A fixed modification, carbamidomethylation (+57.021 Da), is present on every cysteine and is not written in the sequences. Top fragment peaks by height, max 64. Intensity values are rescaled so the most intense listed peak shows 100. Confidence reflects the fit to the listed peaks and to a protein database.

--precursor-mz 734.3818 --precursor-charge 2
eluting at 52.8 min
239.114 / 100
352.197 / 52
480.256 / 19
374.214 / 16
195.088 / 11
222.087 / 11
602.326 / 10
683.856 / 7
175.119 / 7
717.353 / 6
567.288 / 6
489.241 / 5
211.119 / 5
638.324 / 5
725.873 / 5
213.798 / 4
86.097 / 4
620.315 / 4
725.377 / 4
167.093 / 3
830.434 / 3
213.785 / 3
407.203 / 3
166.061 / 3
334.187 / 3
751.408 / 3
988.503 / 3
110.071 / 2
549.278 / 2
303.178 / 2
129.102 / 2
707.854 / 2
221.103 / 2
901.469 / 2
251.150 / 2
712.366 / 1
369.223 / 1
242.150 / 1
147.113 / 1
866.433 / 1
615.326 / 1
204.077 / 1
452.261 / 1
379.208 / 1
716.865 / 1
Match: THLQSALDLDAQR
Confidence in the match: almost certain
Theoretical neutral mass: 1466.7478 Da | Error: +0.9 ppm | Share of listed intensity explained: 85% | Backbone bonds with an ion: 12 of 12 | Source protein: Aminopeptidase 2 (CNAG_04009, J9VLP9) | Position in protein: 504-516 | Taxon: Cryptococcus neoformans | Neutral mass: 1466.749 Da | Order taken from the database: none
Matched peaks: 175.119 [y1], 303.178 [y2], 374.214 [y3], 489.241 [y4], 602.326 [y5], 717.353 [y6], 830.434 [y7], 901.469 [y8], 988.503 [y9], 615.326 [y11^2+], 683.856 [y12^2+], 239.114 [b2], 352.197 [b3], 480.256 [b4], 567.288 [b5], 638.324 [b6], 751.408 [b7], 866.433 [b8], 221.103 [b2-H2O], 334.187 [b3-H2O], 549.278 [b5-H2O], 620.315 [b6-H2O], 211.119 [a2], 452.261 [a4], 725.377 [parent-H2O^2+], 725.873 [parent-NH3^2+], 242.150 [internal LQ], 251.150 [internal HL], 379.208 [internal HLQ], 86.097 [immonium L/I], 110.071 [immonium H]

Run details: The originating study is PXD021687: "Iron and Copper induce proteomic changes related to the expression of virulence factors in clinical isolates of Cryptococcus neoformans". Sample: Cryptococcus neoformans VNI. Sample conditions: strain: clinical isolate 2807 (VNI); material: cytoplasmic protein extract of yeast cells; medium: minimal medium. Protein cleavage by trypsin. The experiment used Q Exactive HF as its mass spectrometer.